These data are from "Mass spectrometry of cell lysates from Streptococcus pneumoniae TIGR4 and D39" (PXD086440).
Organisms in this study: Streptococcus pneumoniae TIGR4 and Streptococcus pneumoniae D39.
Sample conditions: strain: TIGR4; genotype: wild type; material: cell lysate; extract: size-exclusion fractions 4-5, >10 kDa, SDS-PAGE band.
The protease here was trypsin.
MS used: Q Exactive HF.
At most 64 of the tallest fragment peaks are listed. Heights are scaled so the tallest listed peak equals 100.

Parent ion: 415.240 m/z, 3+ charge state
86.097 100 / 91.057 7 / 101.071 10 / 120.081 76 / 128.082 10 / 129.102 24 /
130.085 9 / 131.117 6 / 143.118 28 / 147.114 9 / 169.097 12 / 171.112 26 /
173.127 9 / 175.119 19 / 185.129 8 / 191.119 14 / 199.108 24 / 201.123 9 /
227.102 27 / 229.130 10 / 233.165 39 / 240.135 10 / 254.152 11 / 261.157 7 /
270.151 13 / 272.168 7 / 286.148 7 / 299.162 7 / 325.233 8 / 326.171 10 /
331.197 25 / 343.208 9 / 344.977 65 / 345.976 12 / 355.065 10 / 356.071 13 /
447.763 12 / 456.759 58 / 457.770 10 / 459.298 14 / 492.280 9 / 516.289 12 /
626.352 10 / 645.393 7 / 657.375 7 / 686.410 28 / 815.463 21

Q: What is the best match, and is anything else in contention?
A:
  LFAPEVQKPSK	0.99

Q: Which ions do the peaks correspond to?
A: y1 = 147.114 | y3 = 331.197 | y4 = 459.298 | y6 = 686.410 | y7 = 815.463 | y8^2 = 456.759 | y9^2 = 492.280 | b2 = 261.157 | y1-H2O = 129.102 | y1-NH3 = 130.085 | y8-H2O^2 = 447.763 | a2 = 233.165 | int AP = 169.097 | int PE-CO = 199.108 | int PE = 227.102 | int PEV = 326.171 | imm. L/I = 86.097 | imm. Q = 101.071 | imm. F = 120.081

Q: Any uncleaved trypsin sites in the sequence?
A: Missed cleavages: none.